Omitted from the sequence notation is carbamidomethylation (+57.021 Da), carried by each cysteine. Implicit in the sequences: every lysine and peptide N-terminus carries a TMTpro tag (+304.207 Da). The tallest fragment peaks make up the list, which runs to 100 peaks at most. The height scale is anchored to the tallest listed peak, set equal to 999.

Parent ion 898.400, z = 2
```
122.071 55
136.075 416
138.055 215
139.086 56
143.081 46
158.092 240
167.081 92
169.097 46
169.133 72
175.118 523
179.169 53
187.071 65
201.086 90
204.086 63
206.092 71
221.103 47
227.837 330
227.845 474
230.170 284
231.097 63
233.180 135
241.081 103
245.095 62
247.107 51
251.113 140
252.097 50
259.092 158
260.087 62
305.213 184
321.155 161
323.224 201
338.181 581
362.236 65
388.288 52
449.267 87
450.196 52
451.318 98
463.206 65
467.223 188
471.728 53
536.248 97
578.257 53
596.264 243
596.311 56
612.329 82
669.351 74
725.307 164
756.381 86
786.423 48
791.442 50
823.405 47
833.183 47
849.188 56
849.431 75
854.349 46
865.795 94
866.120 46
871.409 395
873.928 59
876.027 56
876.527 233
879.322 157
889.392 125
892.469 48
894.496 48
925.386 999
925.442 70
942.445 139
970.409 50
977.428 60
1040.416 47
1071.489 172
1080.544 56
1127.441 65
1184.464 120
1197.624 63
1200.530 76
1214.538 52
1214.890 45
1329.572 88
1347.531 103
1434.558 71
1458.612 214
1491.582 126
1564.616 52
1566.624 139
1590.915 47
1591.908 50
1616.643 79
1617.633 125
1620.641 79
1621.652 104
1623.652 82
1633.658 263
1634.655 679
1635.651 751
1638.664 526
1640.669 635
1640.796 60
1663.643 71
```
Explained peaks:
  136.08 Imm-Y
  158.09 y1-NH3
  175.12 y1
  260.09 internal GSD
  305.21 cleaved tag
  321.16 y2-NH3
  338.18 y2
  362.24 b1
  449.27 b2
  450.20 y3-NH3
  467.22 y3
  578.26 y4-H2O
  596.26 y4
  612.33 b3
  669.35 b4
  725.31 y5
  756.38 b5
  854.35 y6
  871.41 b6
  889.39 parent-H2O++
  925.39 y7
  942.45 b7
  1040.42 y8
  1071.49 b8
  1127.44 y9
  1184.46 y10
  1200.53 b9
  1329.57 b10
  1347.53 y11
  1434.56 y12
  1458.61 b11
Leading candidate: GSYGSDAEEEEYR
Certainty: confident, 99%
Chemical formula: C69[13C]7H111N17[15N]2O31
Calculated monoisotopic mass: 1794.7869 Da
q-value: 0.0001
Species: Homo sapiens
Stretches of unproven order: none

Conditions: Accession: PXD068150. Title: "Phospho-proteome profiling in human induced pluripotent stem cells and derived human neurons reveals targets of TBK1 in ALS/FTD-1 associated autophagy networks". Sample organism: Homo sapiens. The sample: method: TMTpro 18-plex, Orbitrap HCD MS2. enzyme=trypsin. Fragment ions were generated by HCD.